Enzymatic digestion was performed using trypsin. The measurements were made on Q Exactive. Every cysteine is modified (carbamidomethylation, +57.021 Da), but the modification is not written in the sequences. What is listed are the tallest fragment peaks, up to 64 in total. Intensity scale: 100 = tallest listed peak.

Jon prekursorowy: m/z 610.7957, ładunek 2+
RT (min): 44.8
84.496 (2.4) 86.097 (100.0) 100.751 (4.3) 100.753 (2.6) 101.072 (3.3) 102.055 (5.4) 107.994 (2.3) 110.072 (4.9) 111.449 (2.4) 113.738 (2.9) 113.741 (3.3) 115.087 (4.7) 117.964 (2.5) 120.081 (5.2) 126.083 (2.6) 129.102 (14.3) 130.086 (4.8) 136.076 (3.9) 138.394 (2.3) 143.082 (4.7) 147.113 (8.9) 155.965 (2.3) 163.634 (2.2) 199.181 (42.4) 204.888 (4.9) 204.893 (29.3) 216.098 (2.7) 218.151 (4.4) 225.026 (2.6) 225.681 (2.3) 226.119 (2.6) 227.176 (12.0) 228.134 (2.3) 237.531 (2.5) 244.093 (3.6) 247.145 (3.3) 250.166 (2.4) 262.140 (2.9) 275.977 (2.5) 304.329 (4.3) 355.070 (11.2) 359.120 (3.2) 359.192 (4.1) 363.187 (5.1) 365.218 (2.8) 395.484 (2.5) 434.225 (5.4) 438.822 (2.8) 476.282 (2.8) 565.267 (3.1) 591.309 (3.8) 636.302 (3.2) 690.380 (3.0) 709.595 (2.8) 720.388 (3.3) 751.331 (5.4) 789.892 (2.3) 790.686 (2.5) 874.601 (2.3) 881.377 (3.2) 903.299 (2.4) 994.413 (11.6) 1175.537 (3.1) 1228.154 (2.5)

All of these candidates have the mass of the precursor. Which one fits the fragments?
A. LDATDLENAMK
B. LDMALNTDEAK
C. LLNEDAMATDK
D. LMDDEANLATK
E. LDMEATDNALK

The peptide is LLNEDAMATDK (C). b and y ion matches: 1 for A, 2 for B, 9 for C, 1 for D and 1 for E.

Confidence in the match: near certain, 99%
Matched peaks: immonium L/I = 86.097, immonium E = 102.055, y1-H2O = 129.102, y1-NH3 = 130.086, y1 = 147.113, a2 = 199.181, internal NE-CO = 216.098, b2 = 227.176, internal LN = 228.134, internal NE = 244.093, y2 = 262.140, internal NED = 359.120, y3 = 363.187, y4 = 434.225, y5 = 565.267, y6 = 636.302, y7 = 751.331, y9 = 994.413